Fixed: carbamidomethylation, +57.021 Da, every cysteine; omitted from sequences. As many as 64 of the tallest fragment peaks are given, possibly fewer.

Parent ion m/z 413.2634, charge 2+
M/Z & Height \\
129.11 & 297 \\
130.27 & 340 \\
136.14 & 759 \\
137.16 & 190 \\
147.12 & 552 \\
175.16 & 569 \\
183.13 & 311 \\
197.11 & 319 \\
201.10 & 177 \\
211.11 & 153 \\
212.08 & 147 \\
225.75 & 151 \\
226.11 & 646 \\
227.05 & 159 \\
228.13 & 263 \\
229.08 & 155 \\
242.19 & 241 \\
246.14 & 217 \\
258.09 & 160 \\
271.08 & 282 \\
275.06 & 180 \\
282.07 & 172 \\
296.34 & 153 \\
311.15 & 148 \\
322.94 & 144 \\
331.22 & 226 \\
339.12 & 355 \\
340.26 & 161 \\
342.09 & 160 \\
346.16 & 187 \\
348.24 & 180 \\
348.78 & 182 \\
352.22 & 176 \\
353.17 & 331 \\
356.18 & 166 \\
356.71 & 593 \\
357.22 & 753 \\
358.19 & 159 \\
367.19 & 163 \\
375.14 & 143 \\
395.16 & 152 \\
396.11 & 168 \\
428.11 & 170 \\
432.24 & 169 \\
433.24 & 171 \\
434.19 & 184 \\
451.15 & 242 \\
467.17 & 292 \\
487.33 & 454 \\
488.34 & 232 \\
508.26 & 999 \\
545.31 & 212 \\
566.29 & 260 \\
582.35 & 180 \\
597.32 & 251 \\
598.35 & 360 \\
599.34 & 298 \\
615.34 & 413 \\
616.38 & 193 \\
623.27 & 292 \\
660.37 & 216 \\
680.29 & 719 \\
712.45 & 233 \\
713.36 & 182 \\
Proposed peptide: LPQLQVK (prob. 99%)
Modified residues: none
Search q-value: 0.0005
Organism: Trichodesmium erythraeum
Observed mass: 824.512 Da
Order taken from the database: L4-Q5
Ions assigned: y1-H2O at 129.11, y1 at 147.12, a2 at 183.13, b2 at 211.11, y2-H2O at 228.13, y2 at 246.14, a3 at 311.15, b3 at 339.12, y3-H2O at 356.18, y6²⁺ at 356.71, b4-H2O at 434.19, y4 at 487.33, y5 at 615.34, y5+i at 616.38, y6 at 712.45

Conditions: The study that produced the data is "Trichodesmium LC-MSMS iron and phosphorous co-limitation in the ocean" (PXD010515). Organism of origin: Trichodesmium erythraeum IMS101. Cleaved with trypsin. The instrument in this experiment was Orbitrap Fusion. MS2 resolution: low (0.5 m/z tolerance).